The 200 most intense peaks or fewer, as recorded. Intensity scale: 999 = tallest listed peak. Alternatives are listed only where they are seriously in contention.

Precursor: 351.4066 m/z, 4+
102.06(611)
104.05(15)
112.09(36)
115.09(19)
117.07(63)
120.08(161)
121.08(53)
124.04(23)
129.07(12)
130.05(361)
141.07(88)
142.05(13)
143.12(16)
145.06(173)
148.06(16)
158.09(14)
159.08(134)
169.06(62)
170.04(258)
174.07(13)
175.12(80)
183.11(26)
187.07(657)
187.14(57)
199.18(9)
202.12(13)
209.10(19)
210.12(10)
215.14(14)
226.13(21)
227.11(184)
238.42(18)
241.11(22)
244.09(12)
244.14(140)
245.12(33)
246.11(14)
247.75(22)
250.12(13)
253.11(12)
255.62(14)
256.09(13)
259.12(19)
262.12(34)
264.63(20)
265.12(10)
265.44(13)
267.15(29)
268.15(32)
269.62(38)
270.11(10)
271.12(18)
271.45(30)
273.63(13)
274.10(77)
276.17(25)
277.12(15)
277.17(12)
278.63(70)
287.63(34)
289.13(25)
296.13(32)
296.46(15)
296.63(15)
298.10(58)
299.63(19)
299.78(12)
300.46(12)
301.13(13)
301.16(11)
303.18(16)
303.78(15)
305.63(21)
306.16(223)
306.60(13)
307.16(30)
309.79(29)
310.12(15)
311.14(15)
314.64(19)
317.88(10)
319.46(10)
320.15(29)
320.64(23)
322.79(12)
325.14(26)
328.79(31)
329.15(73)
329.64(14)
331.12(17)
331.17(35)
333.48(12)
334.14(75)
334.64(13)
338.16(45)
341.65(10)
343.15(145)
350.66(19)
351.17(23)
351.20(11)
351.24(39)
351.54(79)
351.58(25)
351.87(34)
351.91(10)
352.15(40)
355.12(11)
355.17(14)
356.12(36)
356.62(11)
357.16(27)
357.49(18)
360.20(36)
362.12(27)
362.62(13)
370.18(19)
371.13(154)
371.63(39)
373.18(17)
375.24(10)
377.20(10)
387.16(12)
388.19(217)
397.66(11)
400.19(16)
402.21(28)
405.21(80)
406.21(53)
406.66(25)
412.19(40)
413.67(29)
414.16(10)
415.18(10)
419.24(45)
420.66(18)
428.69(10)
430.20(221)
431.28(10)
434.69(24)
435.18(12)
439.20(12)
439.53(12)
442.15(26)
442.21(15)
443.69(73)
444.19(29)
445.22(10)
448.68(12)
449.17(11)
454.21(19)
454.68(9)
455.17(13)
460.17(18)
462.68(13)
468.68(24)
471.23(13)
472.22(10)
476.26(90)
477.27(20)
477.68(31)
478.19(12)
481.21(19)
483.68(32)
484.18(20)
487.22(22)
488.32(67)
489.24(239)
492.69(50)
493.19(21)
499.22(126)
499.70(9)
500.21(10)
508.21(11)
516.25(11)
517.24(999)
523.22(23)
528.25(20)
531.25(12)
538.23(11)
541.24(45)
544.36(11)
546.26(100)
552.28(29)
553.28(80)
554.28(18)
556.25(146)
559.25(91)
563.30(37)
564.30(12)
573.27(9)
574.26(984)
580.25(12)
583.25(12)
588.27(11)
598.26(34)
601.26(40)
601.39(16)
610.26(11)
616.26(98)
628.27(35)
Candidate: SRSGEGEVSGLMR, carrying a calcium ion in place of two protons (+37.947 Da) at an undetermined site (prob. 90%)
Protein match: Transcription intermediary factor 1-beta (TRIM28, Q13263); Protein positions: 471-483; Organism: Homo sapiens; Measured neutral mass: 1401.597 Da
Fragment matches: 517.24 -> b5 | 574.26 -> b6 | 187.07 -> internal GE | 102.06 -> Imm-E | 489.24 -> a5 | 306.16 -> y2 | 430.20 -> internal RSGE | 388.19 -> b4 | 227.11 -> b2-NH3 | 145.06 -> internal SG | 371.13 -> b7(2+) | 556.25 -> b6-H2O | 244.14 -> b2 | 159.08 -> internal GE-CO | 499.22 -> b5-H2O | 546.26 -> a6 | 476.26 -> y4 | 175.12 -> y1 | 274.10 -> internal SGE | 443.69 -> y8(2+) | 278.63 -> b6-H2O(2+) | 117.07 -> internal SG-CO | 169.06 -> internal GE-H2O | 492.69 -> b10(2+) | 419.24 -> y3 | 371.63 -> b7(2+) isotope | 563.30 -> y5 | 360.20 -> a4 | 112.09 -> Imm-R-NH3 | 331.17 -> b3 | 287.63 -> b6(2+) | 483.68 -> b10-H2O(2+) | 307.16 -> y2 isotope | 444.19 -> y8(2+) isotope | 362.12 -> b7-H2O(2+) | 406.66 -> y7-NH3(2+) | 289.13 -> y2-NH3 | 434.69 -> y8-H2O(2+) | 226.13 -> b2-H2O | 493.19 -> b10(2+) isotope | 477.27 -> y4 isotope | 484.18 -> b10-H2O(2+) isotope | 259.12 -> b5(2+) | 370.18 -> b4-H2O | 420.66 -> b8(2+) | 331.12 -> internal SGEG | 303.18 -> a3 | 104.05 -> Imm-M | 158.09 -> y1-NH3 | 256.09 -> internal SGE-H2O | 362.62 -> b7-H2O(2+) isotope | 455.17 -> b9-H2O(2+) | 250.12 -> b5-H2O(2+) | 435.18 -> y8-H2O(2+) isotope | 564.30 -> y5 isotope | 439.20 -> y12(3+) | 439.53 -> y12(3+) isotope | 244.09 -> internal GEG | 508.21 -> y9(2+) | 301.16 -> internal RSG | 500.21 -> b5-NH3 | 415.18 -> y7(2+) | 210.12 -> y3(2+) | 499.70 -> y9-NH3(2+)

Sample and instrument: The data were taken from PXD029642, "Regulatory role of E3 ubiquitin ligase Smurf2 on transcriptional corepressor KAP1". Source species: Homo sapiens. The sample: strain: HEK293T; material: cells; genotype: FLAG-KAP1 overexpression. For digestion, trypsin was used. Instrument used: Q Exactive. Fragmentation used: HCD.